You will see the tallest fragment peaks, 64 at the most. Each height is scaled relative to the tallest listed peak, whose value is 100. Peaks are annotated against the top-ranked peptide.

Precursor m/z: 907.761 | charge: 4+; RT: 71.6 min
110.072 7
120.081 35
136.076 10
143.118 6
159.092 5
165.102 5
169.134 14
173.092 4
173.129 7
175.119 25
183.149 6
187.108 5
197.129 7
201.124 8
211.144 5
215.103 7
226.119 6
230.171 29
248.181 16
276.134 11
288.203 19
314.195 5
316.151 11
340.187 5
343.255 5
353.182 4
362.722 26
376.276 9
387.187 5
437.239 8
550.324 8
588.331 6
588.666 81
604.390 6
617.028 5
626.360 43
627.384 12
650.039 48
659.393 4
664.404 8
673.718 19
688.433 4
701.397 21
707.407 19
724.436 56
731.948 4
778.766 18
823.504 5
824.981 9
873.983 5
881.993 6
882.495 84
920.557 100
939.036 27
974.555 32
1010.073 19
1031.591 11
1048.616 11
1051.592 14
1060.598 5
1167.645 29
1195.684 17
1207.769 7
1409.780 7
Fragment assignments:
ion	m/z
y1	175.119
y2	288.203
y5	627.384
y5++	314.195
y6	724.436
y6++	362.722
y7	823.504
y8	920.557
y9	1048.616
y10	1195.684
y12	1409.780
b7	1207.769
b7++	604.390
b9++	688.433
b10++	731.948
b12++	824.981
b12+++	550.324
b13++	882.495
b13+++	588.666
b14++	939.036
b14+++	626.360
b15++	974.555
b15+++	650.039
b16++	1010.073
b16+++	673.718
b17++	1060.598
b17+++	707.407
b19++	1167.645
b19+++	778.766
y9-NH3	1031.591
b13-NH3++	873.983
b17-H2O++	1051.592
internal PV-CO	169.134
internal AT	173.092
internal TV-CO	173.129
internal PL-CO	183.149
internal VD-CO	187.108
internal PV	197.129
internal TV	201.124
internal PL	211.144
internal VD	215.103
internal QP	226.119
internal FQ	276.134
internal TVD	316.151
internal PLE	340.187
internal ATVD	387.187
internal PPLE	437.239
imm. F	120.081
tag ion	230.171
Possible sequences:
1) [+229.1629]-QRPK[+229.1629]PAAPASGEDLAATVDVFQPVPPLELR: confident
Mods: a TMT 6/10/11-plex tag on the N-terminus and a TMT 6/10/11-plex tag on K4
Matched intensity: 89%
Bonds covered: 19 of 29
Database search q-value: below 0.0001
Stretches of unproven order: Q1-A7, P8-A9, G11-E12, P26-E28

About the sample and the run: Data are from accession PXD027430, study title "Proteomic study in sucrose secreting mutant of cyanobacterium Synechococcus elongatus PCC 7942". Species of origin: Synechococcus elongatus PCC 7942 = FACHB-805. Proteomic analysis of a Synechococcus elongatus PCC 7942 strain engineered for inducible sucrose secretion, to see how sucrose export changes the proteome. Samples were TMT-labelled and pooled, so the single run holds several conditions mixed together. Conditions of this sample: strain: PCC 7942. Cleaved with trypsin. Instrument | Q Exactive HF.